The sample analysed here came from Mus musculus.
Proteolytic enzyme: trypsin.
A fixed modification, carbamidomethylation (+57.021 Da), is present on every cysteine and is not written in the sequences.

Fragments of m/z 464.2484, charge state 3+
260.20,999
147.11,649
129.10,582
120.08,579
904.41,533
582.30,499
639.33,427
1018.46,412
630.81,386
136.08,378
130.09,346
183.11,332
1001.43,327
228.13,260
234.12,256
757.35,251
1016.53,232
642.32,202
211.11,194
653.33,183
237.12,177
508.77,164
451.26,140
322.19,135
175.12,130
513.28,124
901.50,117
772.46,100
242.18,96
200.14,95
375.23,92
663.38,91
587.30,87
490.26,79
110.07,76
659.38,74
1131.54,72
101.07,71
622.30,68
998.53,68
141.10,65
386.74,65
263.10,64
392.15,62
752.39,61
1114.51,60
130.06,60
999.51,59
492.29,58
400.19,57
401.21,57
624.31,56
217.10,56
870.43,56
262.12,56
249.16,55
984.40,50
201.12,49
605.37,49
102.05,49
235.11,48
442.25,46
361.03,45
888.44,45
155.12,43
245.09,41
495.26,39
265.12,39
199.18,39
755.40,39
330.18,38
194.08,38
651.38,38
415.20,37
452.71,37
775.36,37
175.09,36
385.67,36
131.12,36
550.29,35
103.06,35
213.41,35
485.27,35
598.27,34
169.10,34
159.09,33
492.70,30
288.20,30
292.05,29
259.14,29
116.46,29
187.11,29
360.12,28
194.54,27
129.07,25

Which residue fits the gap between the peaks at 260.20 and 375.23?
The match is aspartate (D): gap 115.03, residue mass 115.03.

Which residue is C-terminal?
The residue is lysine (K).

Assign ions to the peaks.
y1 at 147.11, y2 at 260.20, y3 at 375.23, y5 at 659.38, y6 at 772.46, y6(2+) at 386.74, y7 at 901.50, y7(2+) at 451.26, y9(2+) at 582.30, y10(2+) at 639.33, b2 at 228.13, b8 at 1016.53, b8(2+) at 508.77, b9 at 1131.54, y1-18 at 129.10, y1-17 at 130.09, y2-18 at 242.18, y4-18 at 485.27, y7-18(2+) at 442.25, y10-17(2+) at 630.81, b2-17 at 211.11, b8-18 at 998.53, b8-17 at 999.51, b9-17 at 1114.51, a2 at 200.14, int NF-28 at 234.12, int FD-28 at 235.11, int NF at 262.12, int FD at 263.10, int FDE at 392.15, int RQD at 400.19, int LRQD at 513.28, immonium Q at 101.07, immonium E at 102.05, immonium F at 120.08

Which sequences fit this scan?
  LNFDELRQDLK (0.99)

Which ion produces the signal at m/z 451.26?
Assignment for m/z 451.26: y7(2+), i.e. the last 7 residues (ELRQDLK), charge 2+.